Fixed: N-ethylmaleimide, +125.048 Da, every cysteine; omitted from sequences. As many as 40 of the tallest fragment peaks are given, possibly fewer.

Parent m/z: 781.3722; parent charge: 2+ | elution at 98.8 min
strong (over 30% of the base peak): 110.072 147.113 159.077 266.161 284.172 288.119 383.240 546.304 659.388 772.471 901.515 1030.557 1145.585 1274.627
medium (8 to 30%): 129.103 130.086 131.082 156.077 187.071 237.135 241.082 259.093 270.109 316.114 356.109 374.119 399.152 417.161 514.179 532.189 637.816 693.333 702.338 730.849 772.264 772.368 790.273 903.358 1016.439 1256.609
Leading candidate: TGEEDEELLYVHK
Assignment confidence: 99%
Competing matches: none
Modifications: none; Elemental formula: C68H104N16O26; Calculated monoisotopic mass: 1560.7308 Da; Error: -0.6 ppm; Bond coverage: 12 of 12; Source protein: E3 SUMO-protein ligase RanBP2 (Nup358, A0A0B4K7J2); Species: Drosophila melanogaster; Order not shown by the fragments: none
Fragment ions: y1 (147.113) | y2 (284.172) | y3 (383.240) | y4 (546.304) | y5 (659.388) | y6 (772.471) | y7 (901.515) | y8 (1030.557) | y9 (1145.585) | y10 (1274.627) | y10++ (637.816) | y11++ (702.338) | y12++ (730.849) | b2 (159.077) | b3 (288.119) | b4 (417.161) | b5 (532.189) | b7 (790.273) | b8 (903.358) | b9 (1016.439) | y1-H2O (129.103) | y1-NH3 (130.086) | y2-H2O (266.161) | y10-H2O (1256.609) | y11-H2O++ (693.333) | b3-H2O (270.109) | b4-H2O (399.152) | b5-H2O (514.179) | b7-H2O (772.264) | a2 (131.082) | precursor-H2O++ (772.368) | int(GE) (187.071) | int(VH) (237.135) | int(EE-H2O) (241.082) | int(EE) (259.093) | int(GEE) (316.114) | int(EED-H2O) (356.109) | int(EED) (374.119) | imm. H (110.072)

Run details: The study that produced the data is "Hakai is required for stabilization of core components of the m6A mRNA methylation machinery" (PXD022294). The sample originates from Drosophila melanogaster. Sample conditions: strain: S2R+; material: cells; genotype: control knockdown (lacZ dsRNA). Digestion protease: trypsin. MS2 spectra: HCD, acquired on Q Exactive Plus.